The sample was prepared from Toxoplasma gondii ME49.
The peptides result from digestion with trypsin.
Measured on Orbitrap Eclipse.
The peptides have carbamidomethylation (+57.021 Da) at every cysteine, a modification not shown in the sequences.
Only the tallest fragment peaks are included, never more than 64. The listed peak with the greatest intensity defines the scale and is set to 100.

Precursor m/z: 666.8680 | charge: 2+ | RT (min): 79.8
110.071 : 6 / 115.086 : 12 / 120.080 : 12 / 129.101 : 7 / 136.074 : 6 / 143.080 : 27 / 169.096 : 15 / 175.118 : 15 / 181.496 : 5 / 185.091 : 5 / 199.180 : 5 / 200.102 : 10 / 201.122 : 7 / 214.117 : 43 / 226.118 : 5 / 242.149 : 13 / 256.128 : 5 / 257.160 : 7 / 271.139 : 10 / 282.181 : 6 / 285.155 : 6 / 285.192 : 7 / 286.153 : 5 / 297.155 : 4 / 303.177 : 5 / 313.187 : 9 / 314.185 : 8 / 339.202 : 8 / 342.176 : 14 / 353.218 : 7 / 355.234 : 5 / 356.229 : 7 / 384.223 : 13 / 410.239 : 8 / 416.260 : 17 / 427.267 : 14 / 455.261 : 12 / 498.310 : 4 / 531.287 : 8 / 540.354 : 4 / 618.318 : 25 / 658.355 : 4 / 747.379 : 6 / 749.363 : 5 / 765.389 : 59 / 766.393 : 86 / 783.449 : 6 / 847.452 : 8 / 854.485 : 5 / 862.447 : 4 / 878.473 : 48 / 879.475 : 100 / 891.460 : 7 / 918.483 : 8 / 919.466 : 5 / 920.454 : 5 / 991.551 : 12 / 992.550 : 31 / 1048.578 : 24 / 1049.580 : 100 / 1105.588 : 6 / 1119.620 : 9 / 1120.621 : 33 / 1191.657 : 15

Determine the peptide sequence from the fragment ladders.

The precursor, m/z 666.8680 with charge state 2+, has neutral mass 1331.721 Da.

y series read C-terminus first; origin at water plus a proton (19.018):
y1 175.118: +156.100 = R
y2 303.177: +128.059 = Q
y3 416.260: +113.083 = L/I
y4 531.287: +115.027 = D
y5 618.318: +87.031 = S
y6 765.389: +147.071 = F
y7 878.473: +113.084 = L/I
y8 991.551: +113.078 = L/I
y9 1048.578: +57.027 = G
y10 1119.620: +71.042 = A
Remainder from the last y ion to MH+: 213.11 = a mass that would fit G + R, or N + V

With a proton (1.007) as the starting point, the b ladder from the N-terminus reads:
b2 143.080: +142.073 = perhaps A + A
b3 214.117: +71.037 = A
b4 285.155: +71.038 = A
b5 342.176: +57.021 = G
b6 455.261: +113.085 = L/I

That gives [gap 142.073]AAGLLFSDLQR; these steps do not settle the rest. Mass does not tell L from I, so L stands for either.

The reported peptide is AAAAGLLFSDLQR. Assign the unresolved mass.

Gap 142.073 -> AA (142.074)
Total: 1331.720 Da calculated, 1331.721 Da from the precursor.

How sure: 99%
Annotated peaks: 765.39 (y(6)+) | 878.47 (y(7)+) | 214.12 (b(3)+) | 143.08 (b(2)+) | 618.32 (y(5)+) | 1048.58 (y(9)+) | 416.26 (y(3)+) | 175.12 (y(1)+) | 427.27 (a(6)+) | 342.18 (b(5)+) | 242.15 (int. AGL) | 991.55 (y(8)+) | 120.08 (imm. F) | 455.26 (b(6)+) | 115.09 (a(2)+) | 200.10 (int. AAG) | 271.14 (int. AAAG) | 313.19 (int. AAGL) | 1119.62 (y(10)+) | 531.29 (y(4)+) | 257.16 (a(4)+) | 747.38 (y(6)-H2O+) | 285.16 (b(4)+) | 355.23 (int. AGLL) | 286.15 (y(2)-NH3+) | 303.18 (y(2)+) | 658.36 (p-NH3++)